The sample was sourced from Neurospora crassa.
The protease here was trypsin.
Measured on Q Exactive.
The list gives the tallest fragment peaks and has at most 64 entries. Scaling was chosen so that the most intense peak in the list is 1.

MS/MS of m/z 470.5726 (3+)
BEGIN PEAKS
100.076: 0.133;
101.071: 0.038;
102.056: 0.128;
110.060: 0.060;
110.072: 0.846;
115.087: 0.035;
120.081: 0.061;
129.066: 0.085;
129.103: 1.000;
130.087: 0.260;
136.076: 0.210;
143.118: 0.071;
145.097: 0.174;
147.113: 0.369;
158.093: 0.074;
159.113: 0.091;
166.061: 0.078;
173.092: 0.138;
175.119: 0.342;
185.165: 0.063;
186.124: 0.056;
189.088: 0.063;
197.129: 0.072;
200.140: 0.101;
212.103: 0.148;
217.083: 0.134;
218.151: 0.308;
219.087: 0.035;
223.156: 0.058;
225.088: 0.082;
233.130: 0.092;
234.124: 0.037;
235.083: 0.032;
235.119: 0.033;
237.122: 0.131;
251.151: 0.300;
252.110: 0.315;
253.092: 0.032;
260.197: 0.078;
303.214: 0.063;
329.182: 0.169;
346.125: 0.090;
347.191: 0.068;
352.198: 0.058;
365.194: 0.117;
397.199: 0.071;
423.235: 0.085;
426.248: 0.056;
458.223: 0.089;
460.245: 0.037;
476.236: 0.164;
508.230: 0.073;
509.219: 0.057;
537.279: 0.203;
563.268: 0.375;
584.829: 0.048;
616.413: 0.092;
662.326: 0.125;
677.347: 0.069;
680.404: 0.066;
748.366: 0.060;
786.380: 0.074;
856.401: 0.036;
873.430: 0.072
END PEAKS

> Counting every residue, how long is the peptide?
Its length is 13 residues.

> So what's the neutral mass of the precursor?
It comes to 1408.696 Da, via (m/z − 1.00728) × 3.

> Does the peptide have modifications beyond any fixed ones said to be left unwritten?
Modifications to report: none.

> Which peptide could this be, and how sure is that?
ATLHNPNVSEEAK [confident, 99%]

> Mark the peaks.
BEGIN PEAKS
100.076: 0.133 [none];
101.071: 0.038 [none];
102.056: 0.128 [immonium E];
110.060: 0.060 [none];
110.072: 0.846 [immonium H];
115.087: 0.035 [none];
120.081: 0.061 [none];
129.066: 0.085 [none];
129.103: 1.000 [y1-H2O];
130.087: 0.260 [y1-NH3];
136.076: 0.210 [none];
143.118: 0.071 [none];
145.097: 0.174 [a2];
147.113: 0.369 [y1];
158.093: 0.074 [none];
159.113: 0.091 [none];
166.061: 0.078 [none];
173.092: 0.138 [b2];
175.119: 0.342 [none];
185.165: 0.063 [none];
186.124: 0.056 [none];
189.088: 0.063 [int(SE-CO)];
197.129: 0.072 [none];
200.140: 0.101 [y2-H2O];
212.103: 0.148 [int(NP)];
217.083: 0.134 [int(SE)];
218.151: 0.308 [y2];
219.087: 0.035 [none];
223.156: 0.058 [int(LH-CO)];
225.088: 0.082 [none];
233.130: 0.092 [none];
234.124: 0.037 [none];
235.083: 0.032 [none];
235.119: 0.033 [none];
237.122: 0.131 [none];
251.151: 0.300 [int(LH)];
252.110: 0.315 [int(HN)];
253.092: 0.032 [none];
260.197: 0.078 [none];
303.214: 0.063 [none];
329.182: 0.169 [y3-H2O];
346.125: 0.090 [int(SEE)];
347.191: 0.068 [y3];
352.198: 0.058 [int(TLH)];
365.194: 0.117 [int(LHN)];
397.199: 0.071 [none];
423.235: 0.085 [b4];
426.248: 0.056 [none];
458.223: 0.089 [y4-H2O];
460.245: 0.037 [none];
476.236: 0.164 [y4];
508.230: 0.073 [none];
509.219: 0.057 [none];
537.279: 0.203 [b5];
563.268: 0.375 [y5];
584.829: 0.048 [none];
616.413: 0.092 [none];
662.326: 0.125 [y6];
677.347: 0.069 [none];
680.404: 0.066 [none];
748.366: 0.060 [b7];
786.380: 0.074 [none];
856.401: 0.036 [y8-NH3];
873.430: 0.072 [y8]
END PEAKS